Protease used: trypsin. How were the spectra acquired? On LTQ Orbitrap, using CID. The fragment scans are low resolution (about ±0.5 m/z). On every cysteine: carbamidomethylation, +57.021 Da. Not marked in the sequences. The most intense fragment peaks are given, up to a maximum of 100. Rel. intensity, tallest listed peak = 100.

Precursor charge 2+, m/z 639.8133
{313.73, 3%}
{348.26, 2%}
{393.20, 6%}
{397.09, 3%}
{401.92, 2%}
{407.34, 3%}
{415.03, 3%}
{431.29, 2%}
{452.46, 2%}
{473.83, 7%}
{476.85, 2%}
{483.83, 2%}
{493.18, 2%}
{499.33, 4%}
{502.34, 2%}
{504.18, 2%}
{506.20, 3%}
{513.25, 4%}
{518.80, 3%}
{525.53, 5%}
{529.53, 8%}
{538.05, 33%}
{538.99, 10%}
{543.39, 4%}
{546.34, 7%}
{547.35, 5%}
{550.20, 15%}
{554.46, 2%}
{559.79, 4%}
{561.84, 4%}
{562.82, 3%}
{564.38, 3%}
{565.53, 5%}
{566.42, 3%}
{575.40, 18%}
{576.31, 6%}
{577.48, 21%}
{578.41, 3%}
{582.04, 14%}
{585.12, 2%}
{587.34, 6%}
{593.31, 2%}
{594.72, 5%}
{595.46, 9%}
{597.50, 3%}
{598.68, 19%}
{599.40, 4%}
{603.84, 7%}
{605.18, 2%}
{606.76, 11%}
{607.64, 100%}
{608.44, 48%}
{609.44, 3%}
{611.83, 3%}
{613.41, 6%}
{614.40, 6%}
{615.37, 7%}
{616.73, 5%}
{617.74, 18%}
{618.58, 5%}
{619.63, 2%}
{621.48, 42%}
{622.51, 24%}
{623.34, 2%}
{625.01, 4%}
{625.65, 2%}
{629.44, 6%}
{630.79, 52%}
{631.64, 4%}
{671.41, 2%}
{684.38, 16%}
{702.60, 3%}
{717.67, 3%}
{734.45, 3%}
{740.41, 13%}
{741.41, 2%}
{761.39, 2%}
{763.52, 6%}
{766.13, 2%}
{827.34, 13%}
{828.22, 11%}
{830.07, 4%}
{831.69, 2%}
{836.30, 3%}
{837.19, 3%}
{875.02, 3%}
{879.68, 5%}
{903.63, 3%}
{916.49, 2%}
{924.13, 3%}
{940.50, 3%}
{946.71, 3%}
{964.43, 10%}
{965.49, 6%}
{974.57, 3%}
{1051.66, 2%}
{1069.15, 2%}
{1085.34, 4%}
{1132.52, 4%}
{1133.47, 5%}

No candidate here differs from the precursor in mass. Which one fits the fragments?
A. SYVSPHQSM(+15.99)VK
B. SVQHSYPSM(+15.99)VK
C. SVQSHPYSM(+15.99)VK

Which one? B, SVQHSYPSM(+15.99)VK.

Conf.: 98%
Explained peaks: 630.79 is parent-H2O 2+ | 577.48 is y(5) | 684.38 is b(6)-H2O | 827.34 is y(7) | 740.41 is y(6) | 964.43 is y(8) | 393.20 is y(3) | 965.49 is y(8) isotope | 1132.52 is b(10) | 578.41 is y(5) isotope | 741.41 is y(6) isotope